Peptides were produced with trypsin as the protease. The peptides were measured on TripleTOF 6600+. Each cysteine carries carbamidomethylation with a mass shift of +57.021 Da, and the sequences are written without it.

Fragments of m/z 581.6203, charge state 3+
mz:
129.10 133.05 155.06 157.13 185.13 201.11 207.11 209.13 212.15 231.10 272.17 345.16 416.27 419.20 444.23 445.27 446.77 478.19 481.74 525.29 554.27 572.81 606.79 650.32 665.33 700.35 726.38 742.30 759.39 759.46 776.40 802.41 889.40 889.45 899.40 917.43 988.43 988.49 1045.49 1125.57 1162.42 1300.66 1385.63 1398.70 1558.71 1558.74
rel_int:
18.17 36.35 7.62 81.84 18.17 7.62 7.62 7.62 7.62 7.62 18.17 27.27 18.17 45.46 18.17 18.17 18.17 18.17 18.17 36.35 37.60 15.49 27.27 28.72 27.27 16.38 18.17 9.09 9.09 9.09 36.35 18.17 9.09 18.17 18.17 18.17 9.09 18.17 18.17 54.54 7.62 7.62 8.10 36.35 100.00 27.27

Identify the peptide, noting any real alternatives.
ALCVSSHVSHGYVGNR [99%]

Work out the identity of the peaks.
157.13: a2, 185.13: b2, 345.16: b3, 444.23: b4, 554.27: y10-H2O++, 606.79: y11++, 650.32: y12++, 665.33: y6, 802.41: y7, 988.49: y9, 1125.57: y10, 1398.70: y13, 1558.71: y14

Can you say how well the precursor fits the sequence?
Taking 581.6179 as the calculated m/z, the error equals +4.1 ppm.

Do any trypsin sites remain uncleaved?
Zero missed sites.